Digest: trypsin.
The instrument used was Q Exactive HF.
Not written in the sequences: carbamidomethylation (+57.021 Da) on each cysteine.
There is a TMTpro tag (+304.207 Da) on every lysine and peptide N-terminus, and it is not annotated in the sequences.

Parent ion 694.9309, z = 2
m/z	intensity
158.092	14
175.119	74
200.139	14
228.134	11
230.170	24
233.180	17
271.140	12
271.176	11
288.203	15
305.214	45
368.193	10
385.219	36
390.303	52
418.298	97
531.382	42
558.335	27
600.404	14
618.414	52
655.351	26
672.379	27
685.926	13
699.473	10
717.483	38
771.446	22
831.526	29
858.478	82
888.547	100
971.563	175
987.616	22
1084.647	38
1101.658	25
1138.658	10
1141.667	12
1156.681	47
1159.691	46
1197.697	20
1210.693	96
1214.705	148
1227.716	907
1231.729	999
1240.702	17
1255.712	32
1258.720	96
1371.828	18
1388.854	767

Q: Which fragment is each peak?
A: [(158.092, "y1-NH3"), (175.119, "y1"), (271.140, "VNG internal"), (271.176, "y2-NH3"), (288.203, "y2"), (305.214, "whole tag"), (385.219, "y3-NH3"), (390.303, "a1"), (418.298, "b1"), (531.382, "b2"), (558.335, "y5"), (600.404, "b3-H2O"), (618.414, "b3"), (655.351, "y6-NH3"), (672.379, "y6"), (685.926, "prec-H2O++"), (699.473, "b4-H2O"), (717.483, "b4"), (771.446, "y7"), (831.526, "b5"), (858.478, "y8"), (888.547, "b6"), (971.563, "y9"), (987.616, "b7"), (1101.658, "b8"), (1388.854, "prec")]

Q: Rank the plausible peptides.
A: ILSVNGVNLR
Certainty: very strong
Other candidates: none close

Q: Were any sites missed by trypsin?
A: It has none.

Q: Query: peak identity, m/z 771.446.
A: The peak at m/z 771.446 is y7: the last 7 residues (VNGVNLR), charge 1+.

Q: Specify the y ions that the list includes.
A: y1, y2, y5, y6, y7, y8 and y9.